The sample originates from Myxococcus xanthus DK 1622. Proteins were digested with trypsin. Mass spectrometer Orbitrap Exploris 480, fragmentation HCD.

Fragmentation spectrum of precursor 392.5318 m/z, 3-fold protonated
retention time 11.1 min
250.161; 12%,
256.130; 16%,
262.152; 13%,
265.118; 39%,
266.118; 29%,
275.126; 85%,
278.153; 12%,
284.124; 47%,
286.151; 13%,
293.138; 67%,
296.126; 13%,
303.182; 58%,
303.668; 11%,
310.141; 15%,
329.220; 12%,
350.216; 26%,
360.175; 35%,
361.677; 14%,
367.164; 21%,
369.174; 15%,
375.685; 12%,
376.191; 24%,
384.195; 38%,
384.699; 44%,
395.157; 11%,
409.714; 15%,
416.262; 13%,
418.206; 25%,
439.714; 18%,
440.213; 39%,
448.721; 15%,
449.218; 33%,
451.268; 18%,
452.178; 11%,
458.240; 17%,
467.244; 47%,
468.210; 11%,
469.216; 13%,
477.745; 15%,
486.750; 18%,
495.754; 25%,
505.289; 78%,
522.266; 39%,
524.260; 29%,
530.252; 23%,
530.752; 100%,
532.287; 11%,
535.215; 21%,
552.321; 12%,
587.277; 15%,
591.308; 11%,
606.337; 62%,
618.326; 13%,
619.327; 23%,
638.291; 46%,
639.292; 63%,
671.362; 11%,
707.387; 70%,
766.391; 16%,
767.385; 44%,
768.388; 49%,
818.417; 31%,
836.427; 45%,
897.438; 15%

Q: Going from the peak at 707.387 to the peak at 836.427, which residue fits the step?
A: Observed difference: 129.040. Matching residue: glutamate (E). Residue mass: 129.043.

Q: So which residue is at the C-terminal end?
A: Histidine (H)

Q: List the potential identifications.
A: GQGPETTIVHH
Confidence: 99%
Also possible: none

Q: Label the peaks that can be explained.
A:
275.126,y2-H2O
284.124,GPE internal
293.138,y2
409.714,y7-H2O^2
451.268,TIVH internal
452.178,b5-NH3
458.240,y8-H2O^2
467.244,y8^2
486.750,y9-H2O^2
495.754,y9^2
505.289,y4
606.337,y5
707.387,y6
818.417,y7-H2O
836.427,y7

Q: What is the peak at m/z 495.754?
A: The ion observed at m/z 495.754 is y9^2. It represents the last 9 residues (GPETTIVHH), charge 2+.